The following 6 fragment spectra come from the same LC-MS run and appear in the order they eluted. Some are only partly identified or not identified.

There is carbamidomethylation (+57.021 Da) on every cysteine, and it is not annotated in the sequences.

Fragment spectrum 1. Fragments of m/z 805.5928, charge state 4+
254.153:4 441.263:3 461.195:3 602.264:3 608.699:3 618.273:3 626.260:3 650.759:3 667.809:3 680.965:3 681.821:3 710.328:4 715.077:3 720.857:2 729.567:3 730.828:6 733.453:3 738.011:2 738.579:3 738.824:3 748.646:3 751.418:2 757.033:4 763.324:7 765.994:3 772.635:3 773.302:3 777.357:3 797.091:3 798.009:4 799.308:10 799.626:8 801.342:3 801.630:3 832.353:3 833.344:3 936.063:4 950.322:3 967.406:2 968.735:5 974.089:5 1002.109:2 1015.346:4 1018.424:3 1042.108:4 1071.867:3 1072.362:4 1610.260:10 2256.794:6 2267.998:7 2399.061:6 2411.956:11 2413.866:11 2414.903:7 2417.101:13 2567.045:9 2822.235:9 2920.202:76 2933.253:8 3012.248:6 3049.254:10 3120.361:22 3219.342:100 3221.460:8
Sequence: no reliable match

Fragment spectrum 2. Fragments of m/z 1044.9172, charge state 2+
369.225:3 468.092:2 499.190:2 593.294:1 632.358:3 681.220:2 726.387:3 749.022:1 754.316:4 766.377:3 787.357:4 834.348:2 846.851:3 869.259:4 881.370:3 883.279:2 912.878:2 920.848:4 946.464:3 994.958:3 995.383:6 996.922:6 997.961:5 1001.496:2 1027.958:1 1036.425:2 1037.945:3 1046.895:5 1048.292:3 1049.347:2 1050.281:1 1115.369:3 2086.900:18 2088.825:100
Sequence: TAS[Phospho]PEDSDMPDHDLEPPR
Certainty: toss-up
Not ruled out: T[Phospho]ASPEDSDMPDHDLEPPR (long shot)
The peaks do not settle the modification site.
Matched peaks, taking the likeliest candidate: 369.225 [y3], 681.220 [b6], 726.387 [y6], 883.279 [b8], 2088.825 [p]

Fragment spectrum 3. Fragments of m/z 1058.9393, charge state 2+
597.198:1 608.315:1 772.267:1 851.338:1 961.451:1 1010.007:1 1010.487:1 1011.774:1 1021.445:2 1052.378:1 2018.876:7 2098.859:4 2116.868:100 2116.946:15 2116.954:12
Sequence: RS[Phospho]DSASSEPVGIY[Phospho]QGFEK
Certainty: long shot
Not ruled out: RSDS[Phospho]ASSEPVGIY[Phospho]QGFEK (long shot); RSDSASS[Phospho]EPVGIY[Phospho]QGFEK (long shot)
The peaks do not settle the modification site.
Matched peaks, taking the likeliest candidate: 597.198 [b5], 608.315 [y5], 851.338 [y6], 1021.445 [y8], 2116.868 [p]

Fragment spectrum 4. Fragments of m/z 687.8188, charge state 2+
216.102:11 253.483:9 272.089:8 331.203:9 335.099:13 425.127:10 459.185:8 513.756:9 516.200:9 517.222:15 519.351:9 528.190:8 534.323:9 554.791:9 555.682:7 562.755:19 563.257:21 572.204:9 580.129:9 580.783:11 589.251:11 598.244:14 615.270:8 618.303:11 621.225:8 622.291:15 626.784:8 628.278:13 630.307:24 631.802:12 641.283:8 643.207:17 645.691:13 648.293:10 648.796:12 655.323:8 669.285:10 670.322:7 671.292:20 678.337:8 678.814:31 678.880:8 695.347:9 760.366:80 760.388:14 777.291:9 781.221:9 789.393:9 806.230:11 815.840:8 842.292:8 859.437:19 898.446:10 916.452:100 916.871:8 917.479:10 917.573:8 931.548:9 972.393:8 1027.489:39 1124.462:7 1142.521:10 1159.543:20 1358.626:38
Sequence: NTDQGVY[Phospho]LGLSK
Certainty: very likely
Modified residues: phosphorylation on Y7 | Precursor mass error: +0.2 ppm | Explained intensity: 43% | Bonds covered: 4 of 11 | From protein: Syntaxin-5 (STX5, Q13190) | Position in protein: 11-22 | Species: Homo sapiens | Order not shown by the fragments: N1-T2, D3-Q4, Y7-K12
Matched peaks: 216.102 [b2], 459.185 [b4], 513.756 [y9-H2O^2+], 516.200 [b5], 528.190 [QGVY[Phospho] internal], 598.244 [b6-NH3], 615.270 [b6], 622.291 [y11-NH3^2+], 678.814 [p-H2O^2+], 760.366 [y6], 859.437 [y7], 898.446 [y8-H2O], 916.452 [y8], 1027.489 [y9-NH3], 1124.462 [b10-NH3], 1142.521 [y10-NH3], 1159.543 [y10]

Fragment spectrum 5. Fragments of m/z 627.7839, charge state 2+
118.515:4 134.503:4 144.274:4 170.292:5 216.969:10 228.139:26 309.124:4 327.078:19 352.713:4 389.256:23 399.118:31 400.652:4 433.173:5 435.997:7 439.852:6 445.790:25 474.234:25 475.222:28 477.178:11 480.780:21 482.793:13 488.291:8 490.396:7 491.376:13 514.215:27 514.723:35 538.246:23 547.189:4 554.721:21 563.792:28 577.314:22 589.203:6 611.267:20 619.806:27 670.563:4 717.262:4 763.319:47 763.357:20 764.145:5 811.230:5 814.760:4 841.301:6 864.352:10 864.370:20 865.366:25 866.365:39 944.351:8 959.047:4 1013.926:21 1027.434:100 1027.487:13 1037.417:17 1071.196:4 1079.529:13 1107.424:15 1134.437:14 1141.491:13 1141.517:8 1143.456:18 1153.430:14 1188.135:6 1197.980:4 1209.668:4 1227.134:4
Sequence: INYTY[Phospho]MLTR
Certainty: near certain
Modified residues: phosphorylation on Y5 | Precursor mass error: +1.3 ppm | Explained intensity: 32% | Bonds covered: 5 of 8 | From protein: NF-kappa-B-repressing factor (NKRF, O15226) | Position in protein: 197-205 | Species: Homo sapiens | Order not shown by the fragments: Y5-M6, L7-R9
Matched peaks: 228.139 [b2], 389.256 [y3], 474.234 [b4-H2O], 475.222 [b4-NH3], 514.215 [y7^2+], 717.262 [b5-H2O], 763.319 [y5], 864.370 [y6], 1027.434 [y7], 1141.491 [y8]

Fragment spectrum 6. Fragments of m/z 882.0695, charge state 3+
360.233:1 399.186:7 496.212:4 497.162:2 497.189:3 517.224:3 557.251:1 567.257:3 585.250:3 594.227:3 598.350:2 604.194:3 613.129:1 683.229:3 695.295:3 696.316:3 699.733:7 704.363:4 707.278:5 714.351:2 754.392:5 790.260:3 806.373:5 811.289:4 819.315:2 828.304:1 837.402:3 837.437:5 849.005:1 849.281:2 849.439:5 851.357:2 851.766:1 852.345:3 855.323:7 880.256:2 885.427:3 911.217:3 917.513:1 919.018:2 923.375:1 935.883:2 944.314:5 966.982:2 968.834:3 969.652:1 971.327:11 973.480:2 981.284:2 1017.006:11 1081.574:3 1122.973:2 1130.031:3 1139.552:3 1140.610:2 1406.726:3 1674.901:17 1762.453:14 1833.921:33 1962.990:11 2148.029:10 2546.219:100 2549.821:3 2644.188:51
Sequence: S[Phospho]SIEDAQCPGLPDLIEENHVVNK
Certainty: toss-up
Not ruled out: SS[Phospho]IEDAQCPGLPDLIEENHVVNK (long shot)
The peaks do not settle the modification site.
From protein: Disks large-associated protein 5 (DLGAP5, Q15398) | Position in protein: 689-711 | Species: Homo sapiens
Matched peaks, taking the likeliest candidate: 399.186 [b4-H3PO4], 497.162 [b4], 585.250 [b6-H3PO4], 683.229 [b6], 811.289 [b7], 837.437 [y15^2+], 971.327 [b8], 1017.006 [y18^2+], 1081.574 [y9], 1130.031 [y20-H2O^2+], 1406.726 [y12], 1833.921 [y16], 2148.029 [y19], 2644.188 [p]

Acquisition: Sample from Homo sapiens. The sample: strain: HEK293T; material: cell lysate; extract: TiO2 phosphopeptide enrichment. Digestion enzyme: trypsin.